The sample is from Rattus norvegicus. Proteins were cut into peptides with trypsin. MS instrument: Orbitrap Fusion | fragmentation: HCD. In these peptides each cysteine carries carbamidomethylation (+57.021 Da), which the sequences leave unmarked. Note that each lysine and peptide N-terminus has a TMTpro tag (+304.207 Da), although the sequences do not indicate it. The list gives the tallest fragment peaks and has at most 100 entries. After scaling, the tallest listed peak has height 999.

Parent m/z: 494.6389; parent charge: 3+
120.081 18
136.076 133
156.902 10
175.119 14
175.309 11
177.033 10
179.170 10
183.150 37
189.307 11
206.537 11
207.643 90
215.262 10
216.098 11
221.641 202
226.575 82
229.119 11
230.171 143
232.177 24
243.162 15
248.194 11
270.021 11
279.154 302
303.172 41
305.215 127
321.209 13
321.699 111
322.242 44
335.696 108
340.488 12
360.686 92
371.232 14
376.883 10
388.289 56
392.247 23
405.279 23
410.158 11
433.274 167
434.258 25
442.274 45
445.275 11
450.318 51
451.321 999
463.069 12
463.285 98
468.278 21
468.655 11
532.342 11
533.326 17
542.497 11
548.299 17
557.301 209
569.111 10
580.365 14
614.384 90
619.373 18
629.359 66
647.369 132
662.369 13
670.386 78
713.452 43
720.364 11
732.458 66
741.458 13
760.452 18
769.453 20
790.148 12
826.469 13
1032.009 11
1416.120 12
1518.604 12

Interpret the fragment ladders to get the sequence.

For the precursor at m/z 494.6389 in charge state 3+, the neutral mass is 1480.895 Da.

Stepping through the y ions from the C-terminus, beginning from water plus a proton (19.018):
y1 451.321: +432.303 = K(+304.21)
y2 614.384: +163.063 = Y
y3 713.452: +99.068 = V
Step from the final y ion to the whole peptide (MH+): 768.45 = a gap (residues unknown)

b series from the N-terminal end, starting value H+ (1.007):
b1 442.274: +441.267 = H with the terminal +304.21
b2 557.301: +115.027 = D
b3 670.386: +113.085 = L/I
b4 769.453: +99.067 = V
Gap between the last b ion and the whole peptide (MH+, less water): 694.44 = a gap (residues unknown)

The peptide HDLVVYK is the match, with a theoretical mass of 1480.890 Da. Caveat: nothing in these steps tells L from I.

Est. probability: 0.98
Peak identities: [(136.076, "immonium Y"), (221.641, "b_1 2+"), (229.119, "internal-DL"), (279.154, "b_2 2+"), (305.215, "whole tag"), (335.696, "b_3 2+"), (442.274, "b_1"), (451.321, "y_1"), (557.301, "b_2"), (614.384, "y_2"), (670.386, "b_3"), (713.452, "y_3"), (741.458, "p 2+"), (769.453, "b_4")]